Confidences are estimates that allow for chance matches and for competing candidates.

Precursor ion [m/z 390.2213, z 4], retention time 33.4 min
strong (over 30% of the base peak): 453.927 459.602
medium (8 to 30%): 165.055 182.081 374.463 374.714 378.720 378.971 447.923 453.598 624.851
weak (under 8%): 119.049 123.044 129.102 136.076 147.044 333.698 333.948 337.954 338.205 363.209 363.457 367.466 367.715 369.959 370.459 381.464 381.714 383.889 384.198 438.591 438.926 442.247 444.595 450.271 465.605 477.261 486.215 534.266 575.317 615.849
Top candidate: KVTQYKKGKDSLY
Conf.: 0.80
Other possibilities: anything else 0.20
Measured neutral mass: 1556.856 Da
Labelled peaks:
182.081  y1
477.261  y12^3+
374.714  b6^2+
459.602  b12^3+
136.076  imm Y

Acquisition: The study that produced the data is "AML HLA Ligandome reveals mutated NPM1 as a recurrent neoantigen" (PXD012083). Sampled organism(s): Homo sapiens. Recorded for this sample: material: peripheral blood mononuclear cells; clinical group: acute myeloid leukemia; extract: HLA-bound peptides (immunoprecipitation). No digest: the peptides were measured without adding a protease. These are CID spectra.